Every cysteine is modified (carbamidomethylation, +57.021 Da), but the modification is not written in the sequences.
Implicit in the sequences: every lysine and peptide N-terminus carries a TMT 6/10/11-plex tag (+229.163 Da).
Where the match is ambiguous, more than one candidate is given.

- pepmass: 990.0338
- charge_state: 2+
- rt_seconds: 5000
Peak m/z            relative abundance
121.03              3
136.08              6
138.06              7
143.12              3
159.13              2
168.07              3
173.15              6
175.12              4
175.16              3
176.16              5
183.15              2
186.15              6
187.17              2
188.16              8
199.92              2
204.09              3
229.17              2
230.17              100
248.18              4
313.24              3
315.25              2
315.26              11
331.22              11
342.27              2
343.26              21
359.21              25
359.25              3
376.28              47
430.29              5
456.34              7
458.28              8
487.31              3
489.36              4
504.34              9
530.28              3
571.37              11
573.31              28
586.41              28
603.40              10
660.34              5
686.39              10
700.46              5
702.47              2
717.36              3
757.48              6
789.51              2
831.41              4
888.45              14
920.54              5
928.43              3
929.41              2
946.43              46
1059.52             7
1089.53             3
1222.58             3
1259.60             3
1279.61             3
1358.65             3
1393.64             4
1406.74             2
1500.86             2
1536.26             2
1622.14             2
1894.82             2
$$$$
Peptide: EVDSGNDIYGNPIK (99%)
Molecular formula: C81[13C]8H141N19[15N]2O29; Explained intensity: 65%; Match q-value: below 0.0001; Taxon: Mus musculus; Measured neutral mass: 1978.053 Da
Fragment assignments: {"230.17": "tag ion", "376.28": "y1", "946.43": "b7", "586.41": "y3", "573.31": "b3", "359.21": "b1", "331.22": "a1", "458.28": "b2", "1059.52": "b8", "136.08": "immonium Y", "757.48": "y5", "430.29": "a2", "700.46": "y4", "920.54": "y6", "660.34": "b4", "831.41": "b6", "1393.64": "b11", "489.36": "y2", "1279.61": "b10", "1222.58": "b9", "928.43": "b7-H2O", "359.25": "y1-NH3", "717.36": "b5", "1406.74": "y11", "929.41": "b7-NH3"}

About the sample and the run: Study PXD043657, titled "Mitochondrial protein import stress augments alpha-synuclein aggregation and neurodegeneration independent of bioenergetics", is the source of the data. In terms of species, the sample is from Mus musculus. Sample details: material: spinal cord, Triton X-100 insoluble fraction; extract: 0.5% Triton X-100 insoluble fraction. Cleavage enzyme: trypsin. The instrument used was Orbitrap Fusion Lumos.